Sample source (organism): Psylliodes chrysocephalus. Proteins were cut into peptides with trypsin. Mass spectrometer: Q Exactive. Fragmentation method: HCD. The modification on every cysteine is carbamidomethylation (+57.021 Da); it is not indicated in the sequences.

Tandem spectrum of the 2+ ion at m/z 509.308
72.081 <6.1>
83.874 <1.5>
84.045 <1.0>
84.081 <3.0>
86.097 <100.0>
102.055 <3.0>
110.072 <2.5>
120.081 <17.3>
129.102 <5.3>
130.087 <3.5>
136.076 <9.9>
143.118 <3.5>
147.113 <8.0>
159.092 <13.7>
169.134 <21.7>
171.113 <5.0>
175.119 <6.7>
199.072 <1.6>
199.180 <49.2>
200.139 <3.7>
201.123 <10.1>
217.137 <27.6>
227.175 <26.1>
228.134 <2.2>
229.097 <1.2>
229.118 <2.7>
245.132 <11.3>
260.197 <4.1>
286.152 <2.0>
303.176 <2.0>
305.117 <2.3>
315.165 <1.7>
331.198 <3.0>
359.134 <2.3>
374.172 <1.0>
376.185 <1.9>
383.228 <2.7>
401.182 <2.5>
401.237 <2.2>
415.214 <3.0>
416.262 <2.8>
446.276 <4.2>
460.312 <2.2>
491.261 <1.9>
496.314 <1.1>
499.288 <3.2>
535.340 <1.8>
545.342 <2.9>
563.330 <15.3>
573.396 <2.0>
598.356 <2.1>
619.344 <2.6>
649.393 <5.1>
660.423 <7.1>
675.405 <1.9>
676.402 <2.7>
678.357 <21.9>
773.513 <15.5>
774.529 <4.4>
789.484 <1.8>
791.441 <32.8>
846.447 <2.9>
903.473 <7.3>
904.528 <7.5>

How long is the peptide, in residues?
8 amino acid residues.

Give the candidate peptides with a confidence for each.
LLIDFLQR (confidence 99%)

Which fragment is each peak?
[(86.097, "immonium L/I"), (199.180, "a2"), (791.441, "y6"), (227.175, "b2"), (678.357, "y5"), (120.081, "immonium F"), (563.330, "y4"), (201.123, "internal ID-CO"), (904.528, "y7"), (175.119, "y1"), (416.262, "y3"), (229.118, "internal ID"), (303.176, "y2"), (286.152, "y2-NH3"), (376.185, "internal IDF"), (84.045, "immonium Q-NH3")]

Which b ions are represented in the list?
b2.

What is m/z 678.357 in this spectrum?
m/z 678.357 is assigned as y5, that is, the last 5 residues (DFLQR), charge 1+.